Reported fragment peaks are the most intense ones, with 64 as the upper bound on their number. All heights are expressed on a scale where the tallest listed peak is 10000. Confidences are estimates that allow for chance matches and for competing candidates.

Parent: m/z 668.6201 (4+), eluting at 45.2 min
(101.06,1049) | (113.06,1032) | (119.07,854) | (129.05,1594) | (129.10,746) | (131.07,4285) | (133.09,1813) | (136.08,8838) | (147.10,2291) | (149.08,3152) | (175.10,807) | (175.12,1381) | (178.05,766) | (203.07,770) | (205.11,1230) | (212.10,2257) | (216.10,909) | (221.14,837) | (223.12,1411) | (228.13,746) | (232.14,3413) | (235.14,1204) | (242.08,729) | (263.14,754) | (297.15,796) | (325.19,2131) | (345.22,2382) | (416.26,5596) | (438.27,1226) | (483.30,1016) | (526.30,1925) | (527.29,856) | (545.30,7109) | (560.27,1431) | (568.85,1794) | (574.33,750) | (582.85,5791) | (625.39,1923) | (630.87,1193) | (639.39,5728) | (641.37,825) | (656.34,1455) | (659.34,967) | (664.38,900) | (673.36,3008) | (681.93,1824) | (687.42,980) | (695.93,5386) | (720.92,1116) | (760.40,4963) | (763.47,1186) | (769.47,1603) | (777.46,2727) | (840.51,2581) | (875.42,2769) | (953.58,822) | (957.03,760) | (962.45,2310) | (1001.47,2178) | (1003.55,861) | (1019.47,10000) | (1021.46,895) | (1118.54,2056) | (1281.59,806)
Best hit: RVNLTGKAPNILLYVGSDSQEALGR, probability 0.99
Chemical formula: C116H195N35O37
Theoretical neutral mass: 2670.4453 Da
Precursor mass error: +2.2 ppm
Share of listed intensity explained: 72%
Bond coverage: 19 of 24
Source protein: Biotin--protein ligase (HLCS, P50747)
Species: Homo sapiens
Precursor neutral mass: 2670.451 Da
Residues the ladder does not order: R1-L4, T5-G6, P9-N10
Identified fragments:
(101.06,1049) ? | (113.06,1032) ? | (119.07,854) ? | (129.05,1594) ? | (129.10,746) ? | (131.07,4285) ? | (133.09,1813) ? | (136.08,8838) Imm-Y | (147.10,2291) ? | (149.08,3152) ? | (175.10,807) ? | (175.12,1381) y1 | (178.05,766) ? | (203.07,770) int(SD) | (205.11,1230) ? | (212.10,2257) int(PN) | (216.10,909) int(SQ) | (221.14,837) ? | (223.12,1411) ? | (228.13,746) int(NL) | (232.14,3413) y2 | (235.14,1204) int(YV-CO) | (242.08,729) ? | (263.14,754) int(YV) | (297.15,796) ? | (325.19,2131) int(PNI) | (345.22,2382) y3 | (416.26,5596) y4 | (438.27,1226) int(PNIL) | (483.30,1016) b4 | (526.30,1925) b10^2 | (527.29,856) y5-H2O | (545.30,7109) y5 | (560.27,1431) ? | (568.85,1794) ? | (574.33,750) b11-NH3^2 | (582.85,5791) b11^2 | (625.39,1923) ? | (630.87,1193) b12-NH3^2 | (639.39,5728) b12^2 | (641.37,825) b6 | (656.34,1455) y6-NH3 | (659.34,967) ? | (664.38,900) ? | (673.36,3008) y6 | (681.93,1824) ? | (687.42,980) b13-NH3^2 | (695.93,5386) b13^2 | (720.92,1116) ? | (760.40,4963) y7 | (763.47,1186) ? | (769.47,1603) b7 | (777.46,2727) b14^2 | (840.51,2581) b8 | (875.42,2769) y8 | (953.58,822) ? | (957.03,760) ? | (962.45,2310) y9 | (1001.47,2178) y10-H2O | (1003.55,861) ? | (1019.47,10000) y10 | (1021.46,895) ? | (1118.54,2056) y11 | (1281.59,806) ?

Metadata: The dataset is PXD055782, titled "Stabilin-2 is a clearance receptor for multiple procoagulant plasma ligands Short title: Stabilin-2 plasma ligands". Organism: Homo sapiens. Experimental condition: material: cultured cells incubated with human plasma; treatment: human plasma and biotin (TurboID proximity labeling); extract: streptavidin pull-down of biotinylated proteins. Digestion: trypsin. Recorded with HCD fragmentation (instrument: Q Exactive).